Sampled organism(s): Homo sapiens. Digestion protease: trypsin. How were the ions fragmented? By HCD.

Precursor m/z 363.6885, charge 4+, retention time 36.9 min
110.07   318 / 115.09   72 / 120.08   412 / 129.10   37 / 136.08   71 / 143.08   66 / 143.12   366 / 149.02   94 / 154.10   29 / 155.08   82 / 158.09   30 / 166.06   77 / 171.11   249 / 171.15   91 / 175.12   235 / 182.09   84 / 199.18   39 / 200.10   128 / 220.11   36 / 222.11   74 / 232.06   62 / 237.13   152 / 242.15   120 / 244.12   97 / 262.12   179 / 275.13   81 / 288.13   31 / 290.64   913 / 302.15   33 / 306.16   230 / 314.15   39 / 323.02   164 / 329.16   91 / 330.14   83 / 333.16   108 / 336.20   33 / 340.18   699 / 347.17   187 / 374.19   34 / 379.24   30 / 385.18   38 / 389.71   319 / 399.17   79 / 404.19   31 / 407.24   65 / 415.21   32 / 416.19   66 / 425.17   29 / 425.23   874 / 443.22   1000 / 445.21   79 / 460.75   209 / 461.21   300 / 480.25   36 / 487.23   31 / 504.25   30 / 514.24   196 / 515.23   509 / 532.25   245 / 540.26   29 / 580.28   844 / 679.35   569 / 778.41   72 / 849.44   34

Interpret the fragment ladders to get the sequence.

The precursor sits at m/z 363.6885 with charge 4+, so the neutral mass is 1450.725 Da.

Here is the y series, read from the C-terminus and starting from water plus a proton (19.018):
y1 175.12: +156.10 = R
y2 306.16: +131.04 = M
y3 443.22: +137.06 = H
y4 580.28: +137.06 = H
y5 679.35: +99.07 = V
y6 778.41: +99.06 = V
y7 849.44: +71.03 = A
From the last y ion to the whole peptide (MH+): 602.29 = unidentified residues

We read the b series from the N-terminus, starting from a proton (1.007):
b2 200.10: +199.09 = a mass that would fit A + Q
b3 347.17: +147.07 = F
b5 532.25: +185.08 = a mass that would fit A + N, or G + Q

The complement of y 849.44 lies 71.05 from b 532.25: A

Partial sequence: {199.09}F{185.08}AAVVHHMR.

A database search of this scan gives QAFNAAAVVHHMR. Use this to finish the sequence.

199.09: QA, 199.096 by calculation
185.08: NA, 185.080 by calculation
Peptide mass: 1450.725 Da (calculated).

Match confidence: confident
What each peak is: 110.07 [Imm-H], 115.09 [internal AA-CO], 120.08 [Imm-F], 143.08 [internal AA], 143.12 [internal AV-CO], 158.09 [y1-NH3], 171.11 [internal AV], 175.12 [y1], 182.09 [b2-H2O], 200.10 [b2], 222.11 [y3++], 237.13 [internal VH], 242.15 [internal AAV], 262.12 [internal FN], 275.13 [internal HH], 290.64 [y4++], 306.16 [y2], 329.16 [b3-H2O], 330.14 [b3-NH3], 333.16 [internal AFN], 336.20 [internal VVH], 340.18 [y5++], 347.17 [b3], 374.19 [internal VHH], 389.71 [y6++], 404.19 [internal AFNA], 407.24 [internal AVVH], 425.23 [y7++], 443.22 [y3], 460.75 [y8++], 504.25 [a5], 514.24 [b5-H2O], 515.23 [b5-NH3], 532.25 [b5], 580.28 [y4], 679.35 [y5], 778.41 [y6], 849.44 [y7]